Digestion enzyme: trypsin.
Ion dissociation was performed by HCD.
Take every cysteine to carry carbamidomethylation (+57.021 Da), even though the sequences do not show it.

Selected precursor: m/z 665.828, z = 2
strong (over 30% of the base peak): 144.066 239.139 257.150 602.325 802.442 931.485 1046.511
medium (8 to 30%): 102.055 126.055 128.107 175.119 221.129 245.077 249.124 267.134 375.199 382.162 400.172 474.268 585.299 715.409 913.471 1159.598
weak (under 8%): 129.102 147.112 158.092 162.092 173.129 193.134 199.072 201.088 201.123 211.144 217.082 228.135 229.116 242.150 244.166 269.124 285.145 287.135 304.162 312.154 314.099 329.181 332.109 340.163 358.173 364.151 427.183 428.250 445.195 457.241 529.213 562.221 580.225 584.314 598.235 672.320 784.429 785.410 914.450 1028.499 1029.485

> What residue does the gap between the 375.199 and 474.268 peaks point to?
Difference 99.069, in line with valine (V) (residue mass 99.068).

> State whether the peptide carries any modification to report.
Yes, the peptide has acetylation on the N-terminus.

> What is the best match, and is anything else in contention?
[Acetyl]-ELDESLQVAER
Posterior probability: 99%

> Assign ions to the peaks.
imm(E) = 102.06, a1 = 144.07, y1-NH3 = 158.09, SL-CO internal = 173.13, y1 = 175.12, ES-H2O internal = 199.07, AE internal = 201.09, SL internal = 201.12, ES internal = 217.08, QV internal = 228.14, LD internal = 229.12, LQ internal = 242.15, DE internal = 245.08, a2 = 257.15, b2-H2O = 267.13, b2 = 285.15, y2-NH3 = 287.14, y2 = 304.16, DES-H2O internal = 314.10, SLQ internal = 329.18, DES internal = 332.11, y3-NH3 = 358.17, y3 = 375.20, b3-H2O = 382.16, b3 = 400.17, SLQV internal = 428.25, LDES internal = 445.20, y4-NH3 = 457.24, y4 = 474.27, b4 = 529.21, y5-H2O = 584.31, y5-NH3 = 585.30, b5-H2O = 598.24, y5 = 602.33, y6 = 715.41, y7-H2O = 784.43, y7-NH3 = 785.41, y7 = 802.44, y8-H2O = 913.47, y8-NH3 = 914.45, y8 = 931.49, y9-H2O = 1028.50, y9-NH3 = 1029.49, y9 = 1046.51, y10 = 1159.60

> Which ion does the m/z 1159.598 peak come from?
The peak at m/z 1159.598 is assigned to y10, which represents the last 10 residues (LDESLQVAER), charge 1+.

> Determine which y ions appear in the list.
y1, y2, y3, y4, y5, y6, y7, y8, y9 and y10.

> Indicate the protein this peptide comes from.
Clusterin (CLU, P10909), residues 326 to 336.

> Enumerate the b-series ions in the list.
b2, b3 and b4.